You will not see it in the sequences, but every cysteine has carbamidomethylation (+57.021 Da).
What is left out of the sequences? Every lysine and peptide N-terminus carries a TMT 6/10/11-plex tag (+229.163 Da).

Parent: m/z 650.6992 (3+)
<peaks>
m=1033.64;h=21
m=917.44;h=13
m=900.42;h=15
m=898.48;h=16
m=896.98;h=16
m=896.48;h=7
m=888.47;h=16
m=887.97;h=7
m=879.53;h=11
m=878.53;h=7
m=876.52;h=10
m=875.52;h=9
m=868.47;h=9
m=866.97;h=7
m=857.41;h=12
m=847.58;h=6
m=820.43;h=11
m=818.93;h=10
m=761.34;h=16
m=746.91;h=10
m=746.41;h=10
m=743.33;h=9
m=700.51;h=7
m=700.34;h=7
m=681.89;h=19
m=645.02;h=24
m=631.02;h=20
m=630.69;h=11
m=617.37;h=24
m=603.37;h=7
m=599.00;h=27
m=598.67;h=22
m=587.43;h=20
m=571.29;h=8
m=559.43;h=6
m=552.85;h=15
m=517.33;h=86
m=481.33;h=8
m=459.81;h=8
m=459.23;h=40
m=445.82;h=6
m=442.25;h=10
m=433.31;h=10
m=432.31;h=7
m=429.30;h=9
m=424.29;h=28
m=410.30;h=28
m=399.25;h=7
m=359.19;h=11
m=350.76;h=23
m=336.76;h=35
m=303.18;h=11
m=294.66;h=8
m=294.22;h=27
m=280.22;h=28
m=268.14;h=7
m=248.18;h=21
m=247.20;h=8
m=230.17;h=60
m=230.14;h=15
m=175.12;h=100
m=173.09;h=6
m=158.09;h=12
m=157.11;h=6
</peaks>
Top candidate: KLFADAEEEQRR
Est. probability: 0.99
Next best: none in contention
Formula: C79[13C]8H142N22[15N]2O26
Calculated monoisotopic mass: 1949.0736 Da
Error: +1.1 ppm
Share of listed intensity explained: 59%
Order not fixed by the main ion series: Q10-R11
Annotation:
  157.11 y(1)-H2O
  158.09 y(1)-NH3
  175.12 y(1)
  230.14 y(3)^2
  230.17 tag ion
  294.22 b(1)^2
  294.66 y(4)^2
  350.76 b(2)^2
  359.19 y(5)^2
  424.29 b(3)^2
  442.25 y(3)-NH3
  459.23 y(7)^2
  459.81 b(4)^2
  517.33 b(5)^2
  552.85 b(6)^2
  559.43 a(1)
  571.29 y(4)-NH3
  587.43 b(1)
  617.37 b(7)^2
  645.02 parent-NH3^3
  681.89 b(8)^2
  700.34 y(5)-NH3
  700.51 b(2)
  746.41 b(9)^2
  746.91 b(9)^2 M+1
  847.58 b(3)
  900.42 y(7)-NH3
  917.44 y(7)
  1033.64 b(5)

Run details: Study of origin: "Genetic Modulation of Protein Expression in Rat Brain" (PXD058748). Sampled organism(s): Rattus norvegicus. Recorded for this sample: material: whole brain. Digestion enzyme: trypsin. Instrument = Orbitrap Fusion; fragmentation = HCD.